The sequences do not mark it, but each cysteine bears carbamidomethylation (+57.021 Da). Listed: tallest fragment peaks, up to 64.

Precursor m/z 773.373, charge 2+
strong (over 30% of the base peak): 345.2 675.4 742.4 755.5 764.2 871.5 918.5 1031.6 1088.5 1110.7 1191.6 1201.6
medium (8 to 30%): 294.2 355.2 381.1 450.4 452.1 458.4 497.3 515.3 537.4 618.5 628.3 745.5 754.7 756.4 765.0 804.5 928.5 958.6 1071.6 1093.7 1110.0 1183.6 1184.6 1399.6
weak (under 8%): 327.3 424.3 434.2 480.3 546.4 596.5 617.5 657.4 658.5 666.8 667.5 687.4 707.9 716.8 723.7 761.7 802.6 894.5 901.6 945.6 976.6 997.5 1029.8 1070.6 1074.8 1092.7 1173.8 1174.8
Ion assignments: 345.2 [y3 +PTK] | 458.4 [y4 +I] | 618.5 [y5 +C] | 675.4 [y6 +G] | 804.5 [y7 +E] | 918.5 [y8 +N] | 1031.6 [y9 +L] | 1191.6 [y10 +C] | 596.5 [y10 2+] | 355.2 [b4] | 515.3 [b5 +C] | 628.3 [b6 +L] | 742.4 [b7 +N] | 871.5 [b8 +E] | 928.5 [b9 +G] | 1088.5 [b10 +C] | 1201.6 [b11 +I] | 1399.6 [b13 +PT] | 657.4 [y6-H2O] | 658.5 [y6-NH3] | 497.3 [b5-H2O] | 1070.6 [b10-H2O] | 1071.6 [b10-NH3] | 1183.6 [b11-H2O] | 764.2 [prec-H2O 2+]
Rank 1: [Delta:H(2)C(2)]-LGGTCLNEGCIPTK (probable)
Theoretical neutral mass: 1544.7327 Da
Matched intensity: 66%
Cleavages seen: 9 of 13
Precursor neutral mass: 1544.731 Da

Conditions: Species: Bacillus subtilis subsp. subtilis str. 168. Recorded for this sample: strain: 168 trp+; material: cells; extract: trypsin digest; method: LTQ Orbitrap Elite, CID. Enzyme used for proteolysis: trypsin. Fragmentation: CID. Expect fragment mass errors of up to 0.5 m/z.